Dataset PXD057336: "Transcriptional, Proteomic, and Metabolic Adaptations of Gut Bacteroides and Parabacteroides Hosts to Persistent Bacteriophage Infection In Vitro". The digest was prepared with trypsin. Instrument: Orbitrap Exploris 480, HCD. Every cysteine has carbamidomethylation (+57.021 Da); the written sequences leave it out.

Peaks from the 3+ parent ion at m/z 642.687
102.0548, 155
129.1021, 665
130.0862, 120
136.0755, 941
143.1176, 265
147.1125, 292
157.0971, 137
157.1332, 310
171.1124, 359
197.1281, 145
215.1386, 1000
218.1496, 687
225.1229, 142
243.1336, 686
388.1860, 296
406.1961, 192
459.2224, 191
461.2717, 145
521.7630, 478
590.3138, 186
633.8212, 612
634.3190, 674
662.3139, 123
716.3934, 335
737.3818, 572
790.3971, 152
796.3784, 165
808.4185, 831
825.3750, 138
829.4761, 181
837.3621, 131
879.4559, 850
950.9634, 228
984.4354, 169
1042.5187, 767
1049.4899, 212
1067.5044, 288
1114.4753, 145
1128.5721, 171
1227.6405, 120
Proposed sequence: GVVTDTKGEPIIGANVVEK (60%)
Measured neutral mass: 1925.039 Da
Matched peaks:
102.0548, 155 <imm. E>
129.1021, 665 <a2>
130.0862, 120 <y1-NH3>
136.0755, 941 <n/a>
143.1176, 265 <n/a>
147.1125, 292 <y1>
157.0971, 137 <b2>
157.1332, 310 <n/a>
171.1124, 359 <n/a>
197.1281, 145 <n/a>
215.1386, 1000 <n/a>
218.1496, 687 <n/a>
225.1229, 142 <n/a>
243.1336, 686 <n/a>
388.1860, 296 <n/a>
406.1961, 192 <n/a>
459.2224, 191 <n/a>
461.2717, 145 <n/a>
521.7630, 478 <n/a>
590.3138, 186 <n/a>
633.8212, 612 <n/a>
634.3190, 674 <n/a>
662.3139, 123 <n/a>
716.3934, 335 <y7>
737.3818, 572 <n/a>
790.3971, 152 <n/a>
796.3784, 165 <n/a>
808.4185, 831 <n/a>
825.3750, 138 <n/a>
829.4761, 181 <y8>
837.3621, 131 <n/a>
879.4559, 850 <n/a>
950.9634, 228 <n/a>
984.4354, 169 <n/a>
1042.5187, 767 <n/a>
1049.4899, 212 <n/a>
1067.5044, 288 <n/a>
1114.4753, 145 <n/a>
1128.5721, 171 <n/a>
1227.6405, 120 <n/a>